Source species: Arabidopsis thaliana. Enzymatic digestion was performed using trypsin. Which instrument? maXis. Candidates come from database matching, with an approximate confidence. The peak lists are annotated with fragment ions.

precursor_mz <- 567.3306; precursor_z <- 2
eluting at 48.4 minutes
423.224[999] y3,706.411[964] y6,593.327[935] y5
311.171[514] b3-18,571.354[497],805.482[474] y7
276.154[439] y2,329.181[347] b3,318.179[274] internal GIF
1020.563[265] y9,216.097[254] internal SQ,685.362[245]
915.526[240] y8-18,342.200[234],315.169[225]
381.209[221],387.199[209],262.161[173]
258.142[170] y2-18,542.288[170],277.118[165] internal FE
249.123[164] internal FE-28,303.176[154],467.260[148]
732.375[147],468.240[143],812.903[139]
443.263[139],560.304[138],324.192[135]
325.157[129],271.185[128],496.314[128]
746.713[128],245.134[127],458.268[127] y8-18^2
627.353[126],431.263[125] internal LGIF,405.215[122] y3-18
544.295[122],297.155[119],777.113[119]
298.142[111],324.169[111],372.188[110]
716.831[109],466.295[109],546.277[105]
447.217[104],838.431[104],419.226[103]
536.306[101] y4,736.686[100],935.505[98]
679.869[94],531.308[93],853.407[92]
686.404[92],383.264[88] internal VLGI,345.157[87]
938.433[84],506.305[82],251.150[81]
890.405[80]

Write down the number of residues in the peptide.
It has 10 residues.

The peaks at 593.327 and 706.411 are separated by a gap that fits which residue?
That is a gap of 113.084, so it matches leucine or isoleucine (L/I) (residue mass 113.084).

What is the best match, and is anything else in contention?
LSQVLGIFEK (99%)